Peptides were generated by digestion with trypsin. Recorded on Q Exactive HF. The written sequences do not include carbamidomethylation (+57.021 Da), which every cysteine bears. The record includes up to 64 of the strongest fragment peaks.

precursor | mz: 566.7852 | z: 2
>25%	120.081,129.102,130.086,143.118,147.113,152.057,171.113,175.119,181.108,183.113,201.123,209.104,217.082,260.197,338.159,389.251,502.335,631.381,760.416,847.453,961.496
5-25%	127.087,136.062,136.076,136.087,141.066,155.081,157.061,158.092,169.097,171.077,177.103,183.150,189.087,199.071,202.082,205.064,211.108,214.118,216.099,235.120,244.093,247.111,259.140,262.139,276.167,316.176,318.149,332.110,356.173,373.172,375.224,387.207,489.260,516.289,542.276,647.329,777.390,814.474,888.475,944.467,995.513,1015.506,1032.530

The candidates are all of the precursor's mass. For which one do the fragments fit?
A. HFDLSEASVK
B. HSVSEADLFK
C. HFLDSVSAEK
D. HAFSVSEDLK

Candidate D. Per candidate, the matched b and y ions number 2 for A, 2 for B, 2 for C and 8 for D.

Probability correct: 99%
Peak assignments: 129.10 y1-H2O | 209.10 b2 | 147.11 y1 | 120.08 F immonium | 181.11 a2 | 130.09 y1-NH3 | 338.16 b3-H2O | 260.20 y2 | 332.11 int SED | 995.51 y9 | 356.17 b3 | 777.39 y7 | 489.26 y9-H2O(2+) | 375.22 y3 | 542.28 b5